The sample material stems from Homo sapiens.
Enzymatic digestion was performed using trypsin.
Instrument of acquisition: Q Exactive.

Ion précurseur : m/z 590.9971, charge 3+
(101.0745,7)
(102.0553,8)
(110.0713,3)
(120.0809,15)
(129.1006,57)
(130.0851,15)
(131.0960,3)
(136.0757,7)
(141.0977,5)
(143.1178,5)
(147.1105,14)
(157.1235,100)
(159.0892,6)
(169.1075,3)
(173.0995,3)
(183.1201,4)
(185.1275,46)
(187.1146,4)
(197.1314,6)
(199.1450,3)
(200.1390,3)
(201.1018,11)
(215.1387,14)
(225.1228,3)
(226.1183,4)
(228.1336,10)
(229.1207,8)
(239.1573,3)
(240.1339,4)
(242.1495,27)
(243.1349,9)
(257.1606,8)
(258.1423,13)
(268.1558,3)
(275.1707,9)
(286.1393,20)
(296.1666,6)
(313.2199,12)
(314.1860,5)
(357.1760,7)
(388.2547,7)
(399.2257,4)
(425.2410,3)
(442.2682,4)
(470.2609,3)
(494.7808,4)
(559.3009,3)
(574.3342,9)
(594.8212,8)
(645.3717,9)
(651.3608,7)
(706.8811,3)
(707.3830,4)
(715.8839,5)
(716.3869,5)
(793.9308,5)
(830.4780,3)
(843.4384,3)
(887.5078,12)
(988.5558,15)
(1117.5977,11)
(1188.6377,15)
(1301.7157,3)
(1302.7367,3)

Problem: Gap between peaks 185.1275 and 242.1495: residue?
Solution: The peaks are 57.0220 apart, matching glycine (G) with residue mass 57.0215.

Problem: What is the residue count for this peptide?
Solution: A total of 16 residues.

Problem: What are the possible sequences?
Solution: LAGVELAETGK[+57.0215]AWLQK [probable]

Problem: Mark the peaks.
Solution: immonium E = 102.0553, y1-H2O+ = 129.1006, y1-NH3+ = 130.0851, y1+ = 147.1105, immonium W = 159.0892, b2+ = 185.1275, internal AGV = 228.1336, b3+ = 242.1495, y2-H2O+ = 257.1606, y2-NH3+ = 258.1423, y2+ = 275.1707, internal GVE = 286.1393, internal AGVE = 357.1760, y3+ = 388.2547, internal GVEL = 399.2257, a5+ = 442.2682, b5+ = 470.2609, y8++ = 494.7808, y9++ = 559.3009, y4+ = 574.3342, y10++ = 594.8212, y5+ = 645.3717, y11++ = 651.3608, y12-H2O++ = 706.8811, y12-H2O++ isotope = 707.3830, y12++ = 715.8839, y12++ isotope = 716.3869, y14++ = 793.9308, y6+ = 830.4780, y7+ = 887.5078, y8+ = 988.5558, y9+ = 1117.5977, y10+ = 1188.6377, y11+ = 1301.7157

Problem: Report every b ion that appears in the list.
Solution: b2, b3 and b5.